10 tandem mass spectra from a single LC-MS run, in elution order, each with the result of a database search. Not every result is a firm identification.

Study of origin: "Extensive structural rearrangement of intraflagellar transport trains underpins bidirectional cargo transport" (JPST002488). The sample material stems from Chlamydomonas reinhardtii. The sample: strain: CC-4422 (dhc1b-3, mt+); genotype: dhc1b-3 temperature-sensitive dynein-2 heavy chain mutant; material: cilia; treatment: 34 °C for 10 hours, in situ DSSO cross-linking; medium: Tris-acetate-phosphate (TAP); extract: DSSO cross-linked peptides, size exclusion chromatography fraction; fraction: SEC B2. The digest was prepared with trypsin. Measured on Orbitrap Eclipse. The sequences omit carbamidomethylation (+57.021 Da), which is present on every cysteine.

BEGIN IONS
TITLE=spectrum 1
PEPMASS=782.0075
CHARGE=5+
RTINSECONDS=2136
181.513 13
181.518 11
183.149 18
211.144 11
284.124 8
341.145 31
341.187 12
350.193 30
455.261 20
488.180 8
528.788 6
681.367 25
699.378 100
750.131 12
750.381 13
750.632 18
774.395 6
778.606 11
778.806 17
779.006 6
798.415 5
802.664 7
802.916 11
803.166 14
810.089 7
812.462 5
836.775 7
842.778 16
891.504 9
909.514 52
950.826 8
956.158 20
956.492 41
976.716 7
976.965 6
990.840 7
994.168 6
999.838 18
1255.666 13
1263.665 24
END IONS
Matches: {"TLDDRDLKVPISDIM[Oxidation]RPGSSLTVPGEGMPLPATPSAR": "55%", "TLDDRDLKVPISDIMRPGSSLTVPGEGM[Oxidation]PLPATPSAR": "5%"}
Ions assigned (top candidate): 183.149: internal PI-CO, 211.144: internal PI, 284.124: internal PGE, 341.145: internal PGEG, 341.187: y(7)-H2O(2+), 350.193: y(7)(2+), 455.261: y(9)(2+), 528.788: b(9)(2+), 681.367: y(7)-H2O, 699.378: y(7), 778.606: p-NH3(5+), 778.806: p-NH3(5+)+i, 779.006: p-NH3(5+)+2i, 812.462: y(8), 842.778: b(23)(3+), 891.504: y(9)-H2O, 909.514: y(9), 950.826: y(28)(3+), 956.158: b(27)(3+), 956.492: b(27)(3+)+i, 999.838: b(28)(3+), 1263.665: b(23)(2+)

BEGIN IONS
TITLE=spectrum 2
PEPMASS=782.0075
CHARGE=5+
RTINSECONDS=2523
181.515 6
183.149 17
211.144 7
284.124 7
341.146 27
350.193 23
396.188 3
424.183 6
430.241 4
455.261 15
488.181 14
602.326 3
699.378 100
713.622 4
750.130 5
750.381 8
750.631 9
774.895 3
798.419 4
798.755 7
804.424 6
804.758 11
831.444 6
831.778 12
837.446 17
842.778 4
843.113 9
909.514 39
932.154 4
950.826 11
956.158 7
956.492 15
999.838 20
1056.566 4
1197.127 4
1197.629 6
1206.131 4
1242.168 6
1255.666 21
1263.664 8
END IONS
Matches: {"TLDDRDLKVPISDIMRPGSSLTVPGEGM[Oxidation]PLPATPSAR": "30%", "TLDDRDLKVPISDIM[Oxidation]RPGSSLTVPGEGMPLPATPSAR": "30%"}
Ions assigned (top candidate): 183.149: internal PI-CO, 211.144: internal PI, 284.124: internal PGE, 341.146: internal PGEG, 350.193: y(7)(2+), 430.241: y(4), 455.261: y(9)(2+), 488.181: internal PGEGM[Oxidation], 602.326: y(6), 699.378: y(7), 804.424: b(22)(3+), 804.758: b(22)(3+)+i, 837.446: b(23)(3+), 909.514: y(9), 950.826: b(27)(3+), 999.838: b(28)(3+), 1056.566: b(9), 1197.127: b(22)-H2O(2+), 1197.629: b(22)-NH3(2+), 1206.131: b(22)(2+), 1255.666: b(23)(2+)

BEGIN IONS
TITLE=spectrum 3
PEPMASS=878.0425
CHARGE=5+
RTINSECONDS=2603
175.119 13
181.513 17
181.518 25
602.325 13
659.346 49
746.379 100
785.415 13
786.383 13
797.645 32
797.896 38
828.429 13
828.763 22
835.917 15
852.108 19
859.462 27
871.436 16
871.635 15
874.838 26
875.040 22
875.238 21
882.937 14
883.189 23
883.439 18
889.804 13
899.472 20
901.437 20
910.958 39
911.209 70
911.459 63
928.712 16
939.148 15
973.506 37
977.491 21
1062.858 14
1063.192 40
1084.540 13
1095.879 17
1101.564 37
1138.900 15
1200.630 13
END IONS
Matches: {"IRESYIHPQFNADVMKPLTIEALM[Oxidation]DQEVQNLSGGELQR": "80%", "IRESYIHPQFNADVM[Oxidation]KPLTIEALMDQEVQNLSGGELQR": "5%"}
Protein match: Uncharacterized protein (CHLRE_09g409350v5, A0A2K3DFI2)
Protein's organism: Chlamydomonas reinhardtii
Ions assigned (top candidate): 175.119: y(1), 602.325: y(5), 659.346: y(6), 746.379: y(7), 785.415: b(20)(3+), 786.383: b(13)(2+), 828.429: b(21)(3+), 828.763: b(21)(3+)+i, 835.917: b(14)(2+), 852.108: b(22)(3+), 859.462: y(8), 889.804: b(23)(3+), 899.472: b(7), 901.437: b(15)(2+), 939.148: y(25)(3+), 973.506: y(9), 977.491: y(26)(3+), 1062.858: b(27)(3+), 1063.192: b(27)(3+)+i, 1084.540: y(10)-NH3, 1095.879: b(28)(3+), 1101.564: y(10), 1200.630: y(11)

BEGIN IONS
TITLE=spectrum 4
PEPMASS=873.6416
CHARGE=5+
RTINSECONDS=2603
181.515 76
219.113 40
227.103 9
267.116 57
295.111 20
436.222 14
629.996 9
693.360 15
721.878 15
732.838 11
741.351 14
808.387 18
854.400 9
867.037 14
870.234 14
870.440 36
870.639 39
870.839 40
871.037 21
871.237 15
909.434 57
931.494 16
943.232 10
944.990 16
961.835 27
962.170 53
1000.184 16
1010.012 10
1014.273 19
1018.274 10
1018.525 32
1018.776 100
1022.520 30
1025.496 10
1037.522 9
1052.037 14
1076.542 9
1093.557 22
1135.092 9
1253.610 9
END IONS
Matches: {"YMSLTDKSVLDNNPELYIHLQPNKADGTLAITDSGIGMTK": "90%"}
Bonds covered: 11 of 39
Protein match: Histidine kinase/HSP90-like ATPase domain-containing protein (CHLRE_09g386750v5, A8J1U1)
Protein's organism: Chlamydomonas reinhardtii
Ions assigned: 267.116: a(2), 295.111: b(2), 436.222: y(4), 693.360: y(7), 732.838: b(13)-NH3(2+), 741.351: b(13)(2+), 808.387: y(8), 854.400: b(15)(2+), 870.234: p-NH3(5+), 870.440: p-NH3(5+)+i, 870.639: p-NH3(5+)+2i, 870.839: p-NH3(5+)+3i, 909.434: y(9), 961.835: y(27)(3+), 962.170: y(27)(3+)+i, 1022.520: y(10), 1025.496: b(9), 1093.557: y(11), 1253.610: b(11)

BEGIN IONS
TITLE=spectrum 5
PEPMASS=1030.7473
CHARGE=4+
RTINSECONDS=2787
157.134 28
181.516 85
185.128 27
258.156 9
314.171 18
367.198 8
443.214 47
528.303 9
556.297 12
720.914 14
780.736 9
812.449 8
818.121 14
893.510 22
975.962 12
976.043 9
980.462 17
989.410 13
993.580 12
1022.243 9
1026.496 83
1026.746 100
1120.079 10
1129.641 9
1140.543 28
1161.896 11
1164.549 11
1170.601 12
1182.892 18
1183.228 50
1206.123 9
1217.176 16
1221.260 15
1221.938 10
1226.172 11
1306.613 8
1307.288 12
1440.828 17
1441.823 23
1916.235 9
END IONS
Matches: {"ALEEIGAGDQGHM[Oxidation]FGYATDETPELMPLTHVLATQLGYK": "30%", "ALEEIGAGDQGHMFGYATDETPELM[Oxidation]PLTHVLATQLGYK": "30%"}
Ions assigned (top candidate): 157.134: a(2), 185.128: b(2), 314.171: b(3), 367.198: y(3), 443.214: b(4), 528.303: a(5), 556.297: b(5), 720.914: y(13)(2+), 893.510: y(8), 1026.496: p-NH3(4+), 1026.746: p-NH3(4+)+i, 1120.079: y(20)-NH3(2+), 1129.641: y(10), 1170.601: y(21)-NH3(2+), 1206.123: y(22)-NH3(2+), 1440.828: y(13), 1441.823: y(13)+i

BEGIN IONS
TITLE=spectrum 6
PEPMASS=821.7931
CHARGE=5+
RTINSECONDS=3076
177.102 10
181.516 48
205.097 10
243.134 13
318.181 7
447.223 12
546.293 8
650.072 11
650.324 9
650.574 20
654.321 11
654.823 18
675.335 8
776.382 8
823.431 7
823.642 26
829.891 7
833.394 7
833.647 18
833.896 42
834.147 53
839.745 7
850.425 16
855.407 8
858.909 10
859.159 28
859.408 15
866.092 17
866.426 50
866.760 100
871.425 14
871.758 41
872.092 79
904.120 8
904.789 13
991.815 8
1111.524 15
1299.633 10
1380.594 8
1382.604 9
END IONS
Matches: {"GFLEVETPMMNMIPGGAAARPFVTHHNDLNM[Oxidation]QLYMR": "40%", "GFLEVETPMMNMIPGGAAARPFVTHHNDLNMQLYM[Oxidation]R": "15%"}
Ions assigned (top candidate): 177.102: a(2), 205.097: b(2), 318.181: b(3), 447.223: b(4), 546.293: b(5), 675.335: b(6), 776.382: b(7), 871.425: y(23)(3+), 871.758: y(23)(3+)+i, 872.092: y(23)(3+)+2i, 1380.594: b(12)

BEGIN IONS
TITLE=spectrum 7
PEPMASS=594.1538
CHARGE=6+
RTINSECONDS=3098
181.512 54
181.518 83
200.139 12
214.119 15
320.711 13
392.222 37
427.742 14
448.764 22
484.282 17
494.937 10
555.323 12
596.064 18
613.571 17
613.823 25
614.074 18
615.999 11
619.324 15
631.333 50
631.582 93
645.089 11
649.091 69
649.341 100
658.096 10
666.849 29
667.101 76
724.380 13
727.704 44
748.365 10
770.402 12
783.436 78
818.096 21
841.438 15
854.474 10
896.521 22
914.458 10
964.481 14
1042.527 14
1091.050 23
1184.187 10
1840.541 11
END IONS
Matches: {"IGREVLDLAAAAAKPGVTTDELDRIVHEAMIER": "90%"}
Bonds covered: 11 of 32
Protein match: Methionine aminopeptidase (CHLRE_06g279750v5, A8J1Z0)
Protein's organism: Chlamydomonas reinhardtii
Ions assigned: 214.119: internal AAA, 392.222: b(7)(2+), 448.764: b(8)(2+), 484.282: b(9)(2+), 555.323: b(5), 619.324: y(5), 727.704: y(19)(3+), 748.365: y(6), 770.402: y(20)(3+), 783.436: b(7), 841.438: y(23)(3+), 896.521: b(8), 964.481: y(16)(2+), 1042.527: y(18)(2+), 1091.050: y(19)(2+)

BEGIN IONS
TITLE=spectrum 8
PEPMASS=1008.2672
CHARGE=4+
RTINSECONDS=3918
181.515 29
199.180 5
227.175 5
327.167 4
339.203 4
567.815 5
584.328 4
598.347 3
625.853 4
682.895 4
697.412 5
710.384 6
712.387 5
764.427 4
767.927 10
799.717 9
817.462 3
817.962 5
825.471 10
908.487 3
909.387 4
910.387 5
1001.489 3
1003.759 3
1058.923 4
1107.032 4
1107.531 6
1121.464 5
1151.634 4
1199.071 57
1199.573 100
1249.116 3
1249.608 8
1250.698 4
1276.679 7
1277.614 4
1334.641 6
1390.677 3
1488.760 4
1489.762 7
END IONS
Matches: {"ILVEELGAPASAVLNGVPSPDFNGGHPDPNLTYAEELVK": "90%"}
Bonds covered: 10 of 38
Protein match: phosphoglucomutase (alpha-D-glucose-1,6-bisphosphate-dependent) (CHLRE_06g278210v5, A8J8Z1)
Protein's organism: Chlamydomonas reinhardtii
Ions assigned: 199.180: a(2), 227.175: b(2), 327.167: internal APAS, 339.203: internal LGAP, 584.328: b(5), 697.412: b(6), 799.717: y(22)(3+), 825.471: b(8), 1003.759: p-H2O(4+), 1107.032: y(20)(2+), 1107.531: y(20)(2+)+i, 1151.634: b(12), 1199.071: y(22)(2+), 1199.573: y(22)(2+)+i, 1250.698: b(13), 1276.679: y(11), 1390.677: y(26)(2+), 1488.760: y(13), 1489.762: y(13)+i

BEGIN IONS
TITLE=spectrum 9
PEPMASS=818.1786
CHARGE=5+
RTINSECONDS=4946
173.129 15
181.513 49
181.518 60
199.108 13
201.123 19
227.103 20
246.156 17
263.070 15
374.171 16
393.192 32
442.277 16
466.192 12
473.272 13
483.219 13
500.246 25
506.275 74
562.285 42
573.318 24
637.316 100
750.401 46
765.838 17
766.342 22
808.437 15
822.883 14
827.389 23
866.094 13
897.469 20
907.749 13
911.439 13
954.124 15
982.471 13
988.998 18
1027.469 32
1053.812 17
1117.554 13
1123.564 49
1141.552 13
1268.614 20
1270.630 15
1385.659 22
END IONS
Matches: {"SLGQNPTEAELQDM[Oxidation]ISEVDADGNGTIDFPEFLMLM[Oxidation]AR": "90%"}
Bonds covered: 14 of 36
Protein match: Calmodulin (P04352)
Protein's organism: Chlamydomonas reinhardtii
Ions assigned: 173.129: a(2), 199.108: internal PT, 201.123: b(2), 227.103: internal PE, 246.156: y(2), 263.070: internal DM[Oxidation], 374.171: internal FPE, 393.192: y(3), 442.277: y(4)-CH4SO, 483.219: b(5)-NH3, 500.246: b(5), 506.275: y(4), 562.285: y(9)(2+), 573.318: y(5)-CH4SO, 637.316: y(5), 750.401: y(6), 827.389: b(8), 897.469: y(7), 1027.469: b(10), 1123.564: y(9), 1268.614: b(12), 1270.630: y(10), 1385.659: y(11)

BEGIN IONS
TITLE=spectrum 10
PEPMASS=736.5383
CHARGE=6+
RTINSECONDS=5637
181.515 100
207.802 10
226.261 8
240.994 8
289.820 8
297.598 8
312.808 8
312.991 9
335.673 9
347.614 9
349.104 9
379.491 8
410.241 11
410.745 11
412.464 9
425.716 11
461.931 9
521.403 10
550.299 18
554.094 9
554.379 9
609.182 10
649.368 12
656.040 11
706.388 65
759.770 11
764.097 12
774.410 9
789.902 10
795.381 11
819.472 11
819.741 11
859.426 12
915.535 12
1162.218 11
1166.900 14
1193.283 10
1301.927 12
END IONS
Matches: {"LSALGNCIVCNDYVALIHPDIDRETEEIVADVLGVEVFR": "60%"}
Ions assigned: 410.241: y(7)(2+), 550.299: y(4), 649.368: y(5), 706.388: y(6), 819.472: y(7)